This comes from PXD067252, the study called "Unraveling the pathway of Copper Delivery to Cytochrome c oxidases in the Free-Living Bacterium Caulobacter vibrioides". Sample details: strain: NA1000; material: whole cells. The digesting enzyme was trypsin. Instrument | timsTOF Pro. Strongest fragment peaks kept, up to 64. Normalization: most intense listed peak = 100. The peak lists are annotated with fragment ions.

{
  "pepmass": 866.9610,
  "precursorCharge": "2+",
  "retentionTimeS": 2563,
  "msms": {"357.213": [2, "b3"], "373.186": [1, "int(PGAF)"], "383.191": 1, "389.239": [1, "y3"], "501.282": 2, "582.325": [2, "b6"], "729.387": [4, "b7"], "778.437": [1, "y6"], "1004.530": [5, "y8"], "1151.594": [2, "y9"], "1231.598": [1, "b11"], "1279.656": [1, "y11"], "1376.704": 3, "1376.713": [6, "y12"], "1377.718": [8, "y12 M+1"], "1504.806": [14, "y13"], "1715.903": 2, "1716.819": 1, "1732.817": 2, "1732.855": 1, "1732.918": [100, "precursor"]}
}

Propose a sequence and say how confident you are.
VEKPGAFPEFEIELK
How sure: near certain

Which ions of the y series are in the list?
y3, y6, y8, y9, y11, y12 and y13.

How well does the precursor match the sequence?
Theory gives m/z 866.9614; the error is then -0.5 ppm.

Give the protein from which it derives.
Small ribosomal subunit protein uS8 (rpsH, B8H4E8), residues 52 to 66.

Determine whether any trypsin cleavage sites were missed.
No missed sites.